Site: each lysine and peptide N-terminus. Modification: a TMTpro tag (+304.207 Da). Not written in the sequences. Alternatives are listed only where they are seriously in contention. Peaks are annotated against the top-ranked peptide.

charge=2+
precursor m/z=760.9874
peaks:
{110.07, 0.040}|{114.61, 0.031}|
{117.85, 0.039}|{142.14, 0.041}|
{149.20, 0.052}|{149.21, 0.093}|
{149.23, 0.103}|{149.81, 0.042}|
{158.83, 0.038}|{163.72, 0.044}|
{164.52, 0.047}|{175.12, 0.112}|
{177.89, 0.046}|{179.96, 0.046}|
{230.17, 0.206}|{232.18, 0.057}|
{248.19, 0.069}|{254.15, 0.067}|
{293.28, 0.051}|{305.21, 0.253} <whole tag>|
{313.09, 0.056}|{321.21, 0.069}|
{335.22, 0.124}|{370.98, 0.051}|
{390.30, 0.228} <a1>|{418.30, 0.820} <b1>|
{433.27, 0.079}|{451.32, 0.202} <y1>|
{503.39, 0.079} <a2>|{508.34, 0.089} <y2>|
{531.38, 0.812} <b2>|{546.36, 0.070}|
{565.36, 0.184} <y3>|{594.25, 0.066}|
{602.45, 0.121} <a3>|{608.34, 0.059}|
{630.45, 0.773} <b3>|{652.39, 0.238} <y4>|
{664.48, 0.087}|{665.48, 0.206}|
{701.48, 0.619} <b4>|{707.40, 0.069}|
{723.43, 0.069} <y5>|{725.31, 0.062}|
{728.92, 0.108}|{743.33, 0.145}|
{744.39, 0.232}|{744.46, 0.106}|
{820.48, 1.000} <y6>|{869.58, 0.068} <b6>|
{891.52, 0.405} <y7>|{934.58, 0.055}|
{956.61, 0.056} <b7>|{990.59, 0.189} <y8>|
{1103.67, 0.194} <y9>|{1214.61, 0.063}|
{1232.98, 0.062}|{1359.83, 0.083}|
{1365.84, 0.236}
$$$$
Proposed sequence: LLVAPASGGK (99%)
Modified residues: only the fixed ones; Formula: C57[13C]14H123N13[15N]4O18; Cleavages seen: 9 of 9; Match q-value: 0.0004; Protein match: Collagen alpha-1(XIV) chain (Col14a1, Q80X19); Location: 62-71; Organism: Mus musculus; Neutral mass: 1519.960 Da; Residues whose order the peaks leave open: none

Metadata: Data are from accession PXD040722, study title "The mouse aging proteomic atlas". In terms of species, the sample is from Mus musculus. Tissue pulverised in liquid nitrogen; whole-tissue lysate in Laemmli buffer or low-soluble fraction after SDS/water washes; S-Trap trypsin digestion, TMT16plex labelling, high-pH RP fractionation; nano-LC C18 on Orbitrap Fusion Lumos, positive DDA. The sample: strain: C57BL/6J; genotype: wild type; mixed in run: ages 6, 15, 24 and 30 months. The proteins were cleaved with trypsin. Instrument | Orbitrap Fusion Lumos.